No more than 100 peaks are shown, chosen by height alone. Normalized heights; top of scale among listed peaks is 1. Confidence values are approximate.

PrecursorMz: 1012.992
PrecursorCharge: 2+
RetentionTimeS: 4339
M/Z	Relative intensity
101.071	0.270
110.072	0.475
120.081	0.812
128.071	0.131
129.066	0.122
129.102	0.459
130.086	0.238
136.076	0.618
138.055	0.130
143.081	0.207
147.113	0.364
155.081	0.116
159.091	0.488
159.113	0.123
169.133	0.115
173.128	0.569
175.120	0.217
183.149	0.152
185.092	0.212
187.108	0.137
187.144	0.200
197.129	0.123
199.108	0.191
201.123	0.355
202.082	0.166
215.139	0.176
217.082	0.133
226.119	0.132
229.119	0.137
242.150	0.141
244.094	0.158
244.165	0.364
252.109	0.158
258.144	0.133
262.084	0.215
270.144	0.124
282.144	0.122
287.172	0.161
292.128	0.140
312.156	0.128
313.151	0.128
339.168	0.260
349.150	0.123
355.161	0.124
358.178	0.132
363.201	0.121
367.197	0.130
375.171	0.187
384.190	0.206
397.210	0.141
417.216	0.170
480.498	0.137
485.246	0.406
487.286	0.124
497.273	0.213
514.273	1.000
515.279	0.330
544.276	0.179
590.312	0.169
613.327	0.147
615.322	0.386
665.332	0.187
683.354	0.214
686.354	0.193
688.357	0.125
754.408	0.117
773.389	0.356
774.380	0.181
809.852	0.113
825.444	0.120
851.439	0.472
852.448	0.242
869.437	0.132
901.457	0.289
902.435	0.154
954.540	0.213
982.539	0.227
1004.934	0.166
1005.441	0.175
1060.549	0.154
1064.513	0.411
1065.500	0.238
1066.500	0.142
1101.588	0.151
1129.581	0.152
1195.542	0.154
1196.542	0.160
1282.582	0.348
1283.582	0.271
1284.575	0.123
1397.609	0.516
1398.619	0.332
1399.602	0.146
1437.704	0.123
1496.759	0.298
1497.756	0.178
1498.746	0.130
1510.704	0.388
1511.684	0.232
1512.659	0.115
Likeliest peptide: SIGSGLLDSMYQSATPNQR, very strong, 99%
PTMs: none; Chemical formula: C84H137N25O31S; Monoisotopic mass: 2023.9633 Da; Bonds covered: 14 of 18; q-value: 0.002; Protein's organism: Drosophila melanogaster; Neutral mass: 2023.969 Da
Interpreted peaks:
514.273: y4
136.076: imm Y
173.128: a2
1397.609: y12
1064.513: y9
1510.704: y13
615.322: y5
773.389: y7
201.123: b2
1282.582: y11
1398.619: y12 isotope
515.279: y4 isotope
901.457: y8
1283.582: y11 isotope
101.071: imm Q
1511.684: b15
175.120: y1
497.273: b6-H2O
384.190: b5-H2O
686.354: y6
417.216: y3
202.082: GSG internal
1196.542: y10 isotope
1195.542: y10
258.144: b3
313.151: TPN internal
270.144: ATP internal
1284.575: y11 2nd isotope

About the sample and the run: The origin of the sample is Drosophila melanogaster. Digestion: trypsin. Precursors were fragmented using HCD; instrument: Q Exactive.